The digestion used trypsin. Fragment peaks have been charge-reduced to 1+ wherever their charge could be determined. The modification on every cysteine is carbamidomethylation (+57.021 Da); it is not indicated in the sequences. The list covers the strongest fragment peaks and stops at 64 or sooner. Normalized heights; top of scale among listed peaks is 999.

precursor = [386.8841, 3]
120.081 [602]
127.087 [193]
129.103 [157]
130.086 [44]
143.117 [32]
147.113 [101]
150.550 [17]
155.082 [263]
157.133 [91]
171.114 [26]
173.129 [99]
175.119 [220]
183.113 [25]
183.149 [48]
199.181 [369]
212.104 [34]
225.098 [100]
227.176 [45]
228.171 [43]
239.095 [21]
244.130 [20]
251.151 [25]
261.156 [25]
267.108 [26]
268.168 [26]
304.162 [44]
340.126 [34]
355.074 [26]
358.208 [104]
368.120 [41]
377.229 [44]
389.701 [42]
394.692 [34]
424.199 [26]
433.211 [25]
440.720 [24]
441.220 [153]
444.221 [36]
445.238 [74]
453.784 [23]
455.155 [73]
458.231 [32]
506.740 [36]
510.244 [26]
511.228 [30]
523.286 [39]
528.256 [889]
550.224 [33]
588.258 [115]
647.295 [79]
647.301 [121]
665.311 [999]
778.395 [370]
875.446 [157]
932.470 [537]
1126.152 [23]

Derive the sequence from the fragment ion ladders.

The 3+ precursor at m/z 386.8841 corresponds to a neutral mass of 1157.630 Da.

y series, C-terminal end first, starting from the mass of water plus a proton (19.018):
y1 175.119: +156.101 = R
y2 304.162: +129.043 = E
y3 441.220: +137.058 = H
y4 528.256: +87.036 = S
y5 665.311: +137.055 = H
y6 778.395: +113.084 = L/I
y7 875.446: +97.051 = P
y8 932.470: +57.024 = G
Going from the last y ion to the whole peptide (MH+): 226.17 = maybe L/I + L/I

The steps fix (226.17 Da)GPLHSHER, where a mass stands for residues that they leave open. L = Leu or Ile.

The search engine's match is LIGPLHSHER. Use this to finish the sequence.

LI weighs 226.168, for the gap of 226.17.
The peptide's calculated mass is 1157.631 Da.

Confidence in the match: 99%
Peak identities: internal GP-CO (127.087), internal IG-CO (143.117), internal GP (155.082), internal IG (171.114), y1 (175.119), a2 (199.181), internal HS (225.098), b2 (227.176), internal LH (251.151), internal HE (267.108), internal IGP (268.168), y2 (304.162), y6++ (389.701), y3-NH3 (424.199), y3 (441.220), y8-NH3++ (458.231), y4-H2O (510.244), y4-NH3 (511.228), y9++ (523.286), y4 (528.256), y5-H2O (647.301), y5 (665.311), y6 (778.395), y7 (875.446), y8 (932.470)